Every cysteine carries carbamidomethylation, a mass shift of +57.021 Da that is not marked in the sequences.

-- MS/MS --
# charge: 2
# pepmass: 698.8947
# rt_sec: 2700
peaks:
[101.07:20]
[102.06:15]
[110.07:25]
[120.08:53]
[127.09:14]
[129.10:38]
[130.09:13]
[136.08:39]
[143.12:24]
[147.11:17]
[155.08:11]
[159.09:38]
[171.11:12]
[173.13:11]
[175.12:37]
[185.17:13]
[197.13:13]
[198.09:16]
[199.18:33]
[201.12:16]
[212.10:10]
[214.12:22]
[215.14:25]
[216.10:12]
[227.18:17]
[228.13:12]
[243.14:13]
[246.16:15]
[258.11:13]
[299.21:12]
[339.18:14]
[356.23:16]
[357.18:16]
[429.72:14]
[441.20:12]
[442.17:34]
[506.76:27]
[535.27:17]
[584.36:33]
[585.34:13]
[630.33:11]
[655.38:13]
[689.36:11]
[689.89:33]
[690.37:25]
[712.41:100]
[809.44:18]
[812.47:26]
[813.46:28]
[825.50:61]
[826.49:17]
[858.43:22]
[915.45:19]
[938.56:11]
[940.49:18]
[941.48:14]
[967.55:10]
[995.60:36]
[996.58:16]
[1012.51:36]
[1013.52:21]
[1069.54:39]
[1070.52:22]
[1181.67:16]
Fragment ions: 101.07 is a1 | 159.09 is imm(W) | 175.12 is y1 | 198.09 is b2-H2O | 216.10 is b2 | 246.16 is y2 | 357.18 is y3-NH3 | 441.20 is b4-H2O | 442.17 is b4-NH3 | 584.36 is y5 | 655.38 is y6 | 689.89 is prec-H2O++ | 690.37 is prec-NH3++ | 712.41 is y7 | 825.50 is y8 | 938.56 is y9 | 995.60 is y10 | 1181.67 is y11
Suggested sequence: QSWGLLGAPIQAR (confidence 99%)
Molecular formula: C63H101N19O17
Precursor mass error: +9.0 ppm
Share of listed intensity explained: 37%
Bond coverage: 9 of 12
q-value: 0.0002
From protein: Coiled-coil domain-containing protein 22 (CCDC22, O60826)
Species: Homo sapiens
Order taken from the database: Q1-S2, P9-Q11
Another precursor seems to contribute: GVGLGPGPMGLMGPR [z=2] - 214.12 is b3 | 915.45 is y9 | 1012.51 is y10 | 1069.54 is y11

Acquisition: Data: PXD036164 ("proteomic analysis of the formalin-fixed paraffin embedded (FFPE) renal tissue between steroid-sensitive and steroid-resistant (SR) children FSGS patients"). Derived from Homo sapiens. The sample: material: kidney biopsy, formalin-fixed paraffin-embedded; clinical group: focal segmental glomerulosclerosis (children). The protease here was trypsin. Data were collected with HCD fragmentation on Q Exactive HF.